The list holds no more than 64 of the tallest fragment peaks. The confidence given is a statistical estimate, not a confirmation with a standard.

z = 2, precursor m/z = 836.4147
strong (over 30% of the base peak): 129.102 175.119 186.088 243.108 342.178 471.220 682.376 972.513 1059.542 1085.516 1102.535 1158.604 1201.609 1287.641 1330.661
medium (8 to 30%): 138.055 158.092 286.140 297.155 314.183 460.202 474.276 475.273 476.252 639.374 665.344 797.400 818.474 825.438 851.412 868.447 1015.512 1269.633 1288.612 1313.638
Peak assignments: 186.088 [b2]; 243.108 [b3]; 1102.535 [y9]; 682.376 [y5]; 175.119 [y1]; 1085.516 [y9-17]; 342.178 [b4]; 1201.609 [y10]; 1330.661 [y11]; 471.220 [b5]; 797.400 [y6]; 868.447 [y7]; 474.276 [y3]; 1313.638 [y11-17]; 158.092 [a2]; 314.183 [a4]; 1015.512 [y8]; 286.140 [internal GVE]; 851.412 [y7-17]; 665.344 [y5-17]
Candidates: {"NAGVEVSFADAHK(carb)QR": "90%"}
PTMs: carbamylation on K13; Error: +1.4 ppm; Share of listed intensity explained: 65%; Cleavages seen: 11 of 14; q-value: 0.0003; Measured neutral mass: 1670.815 Da; Residues the ladder does not order: N1-A2, A11-H12, K13-Q14

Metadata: Species of origin: Dreissena polymorpha. The proteins had been digested by trypsin. Instrument: Q Exactive.